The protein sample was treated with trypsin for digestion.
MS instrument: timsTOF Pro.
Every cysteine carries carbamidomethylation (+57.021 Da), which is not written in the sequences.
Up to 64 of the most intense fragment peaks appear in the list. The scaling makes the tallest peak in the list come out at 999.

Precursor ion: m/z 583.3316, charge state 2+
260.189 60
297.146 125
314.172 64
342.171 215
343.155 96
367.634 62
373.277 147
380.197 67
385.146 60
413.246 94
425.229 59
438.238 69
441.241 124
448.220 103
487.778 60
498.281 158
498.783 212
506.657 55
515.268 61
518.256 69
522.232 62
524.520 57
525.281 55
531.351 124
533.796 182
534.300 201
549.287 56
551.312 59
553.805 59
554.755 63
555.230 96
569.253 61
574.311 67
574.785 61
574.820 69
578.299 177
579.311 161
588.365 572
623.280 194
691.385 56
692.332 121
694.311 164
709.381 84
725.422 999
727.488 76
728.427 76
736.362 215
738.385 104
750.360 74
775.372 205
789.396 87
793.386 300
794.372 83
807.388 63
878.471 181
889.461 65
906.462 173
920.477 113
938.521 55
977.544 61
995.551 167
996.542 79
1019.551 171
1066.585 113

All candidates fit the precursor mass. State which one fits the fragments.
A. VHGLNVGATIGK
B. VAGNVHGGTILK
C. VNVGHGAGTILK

VAGNVHGGTILK (B).

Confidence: 99%
Assignments:
mz,ion
725.42,y7
588.37,y6
793.39,b9
342.17,b4
775.37,b9-H2O
534.30,y11²⁺ isotope
533.80,y11²⁺
878.47,a10
578.30,b6
906.46,b10
1019.55,b11
995.55,y10
498.28,y10²⁺
373.28,y3
441.24,b5
531.35,y5
692.33,b8
1066.59,y11
413.25,a5
574.82,precursor-NH3²⁺
977.54,y10-H2O
525.28,y11-NH3²⁺
938.52,y9